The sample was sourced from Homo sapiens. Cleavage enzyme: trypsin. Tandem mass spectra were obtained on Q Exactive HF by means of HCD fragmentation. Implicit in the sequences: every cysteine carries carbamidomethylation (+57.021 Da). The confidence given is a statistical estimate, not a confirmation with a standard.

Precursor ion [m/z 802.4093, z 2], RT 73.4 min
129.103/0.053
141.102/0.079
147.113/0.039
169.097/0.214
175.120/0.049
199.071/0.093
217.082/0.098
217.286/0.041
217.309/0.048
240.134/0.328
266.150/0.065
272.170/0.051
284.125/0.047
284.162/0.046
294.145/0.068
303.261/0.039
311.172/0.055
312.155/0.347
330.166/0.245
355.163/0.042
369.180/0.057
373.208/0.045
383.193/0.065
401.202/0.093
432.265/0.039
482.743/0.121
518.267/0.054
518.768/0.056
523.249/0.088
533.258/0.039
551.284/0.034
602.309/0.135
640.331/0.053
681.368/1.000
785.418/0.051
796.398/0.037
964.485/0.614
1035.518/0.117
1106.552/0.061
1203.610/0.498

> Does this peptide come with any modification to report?
None to report.

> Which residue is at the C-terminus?
Arginine (R)

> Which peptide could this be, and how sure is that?
ESLAPAAPADPGPASPR
Confidence: 99%
Also possible: none

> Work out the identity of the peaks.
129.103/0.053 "unknown"
141.102/0.079 "internal AP-28"
147.113/0.039 "unknown"
169.097/0.214 "internal AP"
175.120/0.049 "y1"
199.071/0.093 "b2-18"
217.082/0.098 "b2"
217.286/0.041 "unknown"
217.309/0.048 "unknown"
240.134/0.328 "internal APA"
266.150/0.065 "unknown"
272.170/0.051 "y2"
284.125/0.047 "internal PAD"
284.162/0.046 "unknown"
294.145/0.068 "unknown"
303.261/0.039 "unknown"
311.172/0.055 "internal APAA"
312.155/0.347 "b3-18"
330.166/0.245 "b3"
355.163/0.042 "internal APAD"
369.180/0.057 "unknown"
373.208/0.045 "a4"
383.193/0.065 "b4-18"
401.202/0.093 "b4"
432.265/0.039 "unknown"
482.743/0.121 "y10(2+)"
518.267/0.054 "y11(2+)"
518.768/0.056 "y11(2+) isotope"
523.249/0.088 "internal PAAPAD"
533.258/0.039 "unknown"
551.284/0.034 "b6-18"
602.309/0.135 "y13(2+)"
640.331/0.053 "b7"
681.368/1.000 "y7"
785.418/0.051 "unknown"
796.398/0.037 "y8"
964.485/0.614 "y10"
1035.518/0.117 "y11"
1106.552/0.061 "y12"
1203.610/0.498 "y13"

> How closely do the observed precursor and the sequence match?
Computed m/z 802.4074, giving +2.4 ppm error.

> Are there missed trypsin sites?
Missed cleavages: none.

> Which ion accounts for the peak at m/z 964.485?
The peak at m/z 964.485 is y10: the last 10 residues (PADPGPASPR), charge 1+.